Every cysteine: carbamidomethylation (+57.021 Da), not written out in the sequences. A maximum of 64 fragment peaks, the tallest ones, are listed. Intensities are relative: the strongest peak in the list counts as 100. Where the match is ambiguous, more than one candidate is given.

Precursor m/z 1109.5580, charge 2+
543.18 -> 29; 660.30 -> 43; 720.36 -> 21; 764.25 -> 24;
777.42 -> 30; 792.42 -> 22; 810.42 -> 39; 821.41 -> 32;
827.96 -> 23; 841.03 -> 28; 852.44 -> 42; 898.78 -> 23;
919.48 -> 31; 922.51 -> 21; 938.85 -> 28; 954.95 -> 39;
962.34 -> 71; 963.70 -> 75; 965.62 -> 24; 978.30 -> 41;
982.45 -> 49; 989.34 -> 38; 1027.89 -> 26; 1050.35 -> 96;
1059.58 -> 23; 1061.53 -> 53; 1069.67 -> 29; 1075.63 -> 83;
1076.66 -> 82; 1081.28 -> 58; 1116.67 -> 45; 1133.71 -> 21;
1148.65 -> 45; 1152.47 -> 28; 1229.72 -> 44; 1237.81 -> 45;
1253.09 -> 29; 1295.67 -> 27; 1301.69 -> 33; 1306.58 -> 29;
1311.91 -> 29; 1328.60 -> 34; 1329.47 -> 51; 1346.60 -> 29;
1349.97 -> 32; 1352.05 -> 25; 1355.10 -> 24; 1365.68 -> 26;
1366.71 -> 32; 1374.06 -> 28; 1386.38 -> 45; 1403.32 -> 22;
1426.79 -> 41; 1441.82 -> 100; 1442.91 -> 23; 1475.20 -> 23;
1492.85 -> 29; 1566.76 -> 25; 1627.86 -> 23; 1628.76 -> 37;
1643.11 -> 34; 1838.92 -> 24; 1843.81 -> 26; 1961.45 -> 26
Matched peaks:
777.42: y7
989.34: y9
1426.79: y14
1081.28: y20^2+
792.42: b7
962.34: b9
1075.63: b10
1229.72: b12
1328.60: b13
1441.82: b14
1627.86: b15
1050.35: b20^2+
764.25: a7
821.41: a8
1442.91: b14 13C
Potential peptides: {"GPEEEHLGILGPVIWAEVGDT": "near certain"}
Chemical formula: C100H152N24O33; Error: +2.7 ppm; Intensity explained: 31%; Cleavages seen: 9 of 20; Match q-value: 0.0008; From protein: Ceruloplasmin (CP, P00450); Position in protein: 440-460; Species: Homo sapiens; Observed mass: 2217.101 Da; Order taken from the database: P2-L7, G8-I9, G11-P12, A16-D20

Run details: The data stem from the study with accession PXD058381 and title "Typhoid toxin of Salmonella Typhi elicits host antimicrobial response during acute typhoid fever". Species of origin: Homo sapiens. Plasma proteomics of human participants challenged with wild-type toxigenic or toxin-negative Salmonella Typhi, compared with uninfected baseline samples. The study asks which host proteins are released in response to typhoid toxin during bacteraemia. Sample conditions: material: blood plasma, immunodepleted of 14 abundant proteins. Protease: trypsin. Precursors were fragmented using CID; instrument: LTQ Orbitrap Elite. Fragment m/z values are accurate only to about 0.5.